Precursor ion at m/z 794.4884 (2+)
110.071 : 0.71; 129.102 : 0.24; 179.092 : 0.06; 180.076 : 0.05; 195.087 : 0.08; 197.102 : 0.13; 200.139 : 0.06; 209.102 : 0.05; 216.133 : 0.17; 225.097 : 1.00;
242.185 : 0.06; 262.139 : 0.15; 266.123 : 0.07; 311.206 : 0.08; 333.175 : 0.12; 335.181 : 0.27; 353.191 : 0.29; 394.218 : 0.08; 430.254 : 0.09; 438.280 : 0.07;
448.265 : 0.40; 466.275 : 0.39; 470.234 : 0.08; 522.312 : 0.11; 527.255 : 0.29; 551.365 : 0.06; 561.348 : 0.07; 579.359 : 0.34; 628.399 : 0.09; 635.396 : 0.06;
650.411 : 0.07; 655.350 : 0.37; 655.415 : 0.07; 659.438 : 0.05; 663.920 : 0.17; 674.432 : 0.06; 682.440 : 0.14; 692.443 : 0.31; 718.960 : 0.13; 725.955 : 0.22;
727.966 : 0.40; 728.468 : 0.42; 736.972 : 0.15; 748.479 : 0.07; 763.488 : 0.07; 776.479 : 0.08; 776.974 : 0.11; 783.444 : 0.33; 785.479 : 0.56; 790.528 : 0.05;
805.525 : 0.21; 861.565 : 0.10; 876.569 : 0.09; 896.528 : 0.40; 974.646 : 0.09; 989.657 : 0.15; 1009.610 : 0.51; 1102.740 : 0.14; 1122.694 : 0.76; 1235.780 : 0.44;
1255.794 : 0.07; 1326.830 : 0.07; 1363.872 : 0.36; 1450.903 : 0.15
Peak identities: 225.097: b2, 1122.694: y10, 110.071: immonium H, 785.479: parent-H2O++, 1009.610: y9, 1235.780: y11, 728.468: b13++ M+1, 448.265: b4-H2O, 896.528: y8, 727.966: b13++, 466.275: b4, 655.350: y6, 1363.872: y12, 579.359: b5, 783.444: y7, 692.443: b6, 527.255: y5, 353.191: b3, 335.181: b3-H2O, 725.955: y13++, 805.525: b7, 216.133: int(SK), 663.920: b12++, 262.139: y2, 1450.903: y13, 682.440: y12++, 718.960: b13-H2O++, 197.102: a2, 333.175: y3, 628.399: b11++, 470.234: y4, 394.218: int(KGHA), 195.087: int(GH), 266.123: int(GHA), 1255.794: b11, 438.280: a4, 561.348: b5-H2O, 1326.830: b12, 674.432: b6-H2O, 551.365: a5, 242.185: int(KI), 200.139: int(AK), 209.102: int(HA)
Candidate: HSKIIIIKKGHAKD - very strong
Calculated mass: 1586.9620 Da
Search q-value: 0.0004
Protein: Insulin-like growth factor-binding protein 3 (IGFBP3, P17936)
Residues: 169-182
Order not shown by the fragments: none

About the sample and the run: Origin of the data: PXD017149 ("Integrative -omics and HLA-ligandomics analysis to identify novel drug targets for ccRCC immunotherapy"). The sample derives from Homo sapiens. Conditions of this sample: material: tumor tissue; clinical group: clear cell renal cell carcinoma; extract: HLA class II peptides (Tü39 and L243 immunoprecipitation). No protease digestion was performed before the peptides were measured. Acquired on LTQ Orbitrap with HCD.